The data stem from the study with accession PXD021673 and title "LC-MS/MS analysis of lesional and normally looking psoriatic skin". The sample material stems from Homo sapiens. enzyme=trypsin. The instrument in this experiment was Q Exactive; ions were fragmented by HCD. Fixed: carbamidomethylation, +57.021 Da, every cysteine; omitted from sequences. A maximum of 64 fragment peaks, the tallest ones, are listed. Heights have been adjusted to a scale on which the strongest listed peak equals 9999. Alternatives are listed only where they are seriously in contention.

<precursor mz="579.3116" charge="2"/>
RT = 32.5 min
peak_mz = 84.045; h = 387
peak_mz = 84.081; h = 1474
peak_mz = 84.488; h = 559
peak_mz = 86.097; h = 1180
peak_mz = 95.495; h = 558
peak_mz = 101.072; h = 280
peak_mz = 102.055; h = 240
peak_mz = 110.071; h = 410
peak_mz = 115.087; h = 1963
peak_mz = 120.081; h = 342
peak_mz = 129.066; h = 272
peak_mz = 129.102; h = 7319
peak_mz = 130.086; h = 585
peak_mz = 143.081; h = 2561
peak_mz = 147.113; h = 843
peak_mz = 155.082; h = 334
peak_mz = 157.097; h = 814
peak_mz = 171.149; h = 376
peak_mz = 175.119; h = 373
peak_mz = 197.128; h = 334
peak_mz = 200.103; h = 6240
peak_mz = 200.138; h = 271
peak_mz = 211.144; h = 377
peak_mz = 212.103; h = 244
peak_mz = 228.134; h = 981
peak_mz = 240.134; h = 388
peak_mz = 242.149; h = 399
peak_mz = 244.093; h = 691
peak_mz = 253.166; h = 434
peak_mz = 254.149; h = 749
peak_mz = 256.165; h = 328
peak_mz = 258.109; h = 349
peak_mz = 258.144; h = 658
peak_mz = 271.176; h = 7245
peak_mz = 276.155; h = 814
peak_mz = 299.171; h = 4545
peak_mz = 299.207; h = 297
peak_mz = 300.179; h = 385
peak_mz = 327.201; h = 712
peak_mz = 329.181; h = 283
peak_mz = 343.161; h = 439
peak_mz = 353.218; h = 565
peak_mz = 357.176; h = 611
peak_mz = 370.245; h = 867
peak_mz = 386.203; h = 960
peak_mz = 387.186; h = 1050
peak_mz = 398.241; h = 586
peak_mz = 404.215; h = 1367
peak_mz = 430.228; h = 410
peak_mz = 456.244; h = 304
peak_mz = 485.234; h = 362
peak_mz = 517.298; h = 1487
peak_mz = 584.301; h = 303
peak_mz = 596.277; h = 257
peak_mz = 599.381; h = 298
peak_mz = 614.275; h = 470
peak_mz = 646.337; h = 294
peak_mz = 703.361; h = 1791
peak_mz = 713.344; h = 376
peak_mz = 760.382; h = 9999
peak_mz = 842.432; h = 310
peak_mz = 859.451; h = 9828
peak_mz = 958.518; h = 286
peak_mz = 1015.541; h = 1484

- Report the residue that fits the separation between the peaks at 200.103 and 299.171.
  Gap: 99.068 | Match: valine (V) | Residue mass: 99.068

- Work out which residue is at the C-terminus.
  Lysine, K.

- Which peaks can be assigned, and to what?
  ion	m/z
y1	147.113
y2	276.155
y3	404.215
y4	517.298
y5	646.337
y6	703.361
y7	760.382
y8	859.451
y8^2	430.228
y9	958.518
y10	1015.541
b2	143.081
b3	200.103
b4	299.171
b5	398.241
y1-H2O	129.102
y1-NH3	130.086
y2-H2O	258.144
y3-H2O	386.203
y3-NH3	387.186
y8-NH3	842.432
a2	115.087
a4	271.176
a5	370.245
internal-AG	129.066
internal-GV	157.097
internal-AGV	228.134
internal-IQ	242.149
internal-GGE	244.093
internal-GVV	256.165
internal-QE	258.109
internal-AGVV	327.201
internal-VGGE	343.161
internal-GGEI	357.176
immonium E-H2O	84.045
immonium K-NH3	84.081
immonium L/I	86.097
immonium Q	101.072
immonium E	102.055

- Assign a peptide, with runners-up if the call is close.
  AAGVVGGEIQEK - secure

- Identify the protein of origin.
  Epiplakin (EPPK1, P58107), residues 2288 to 2299.

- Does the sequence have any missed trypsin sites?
  None were missed.

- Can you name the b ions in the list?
  b2, b3, b4 and b5.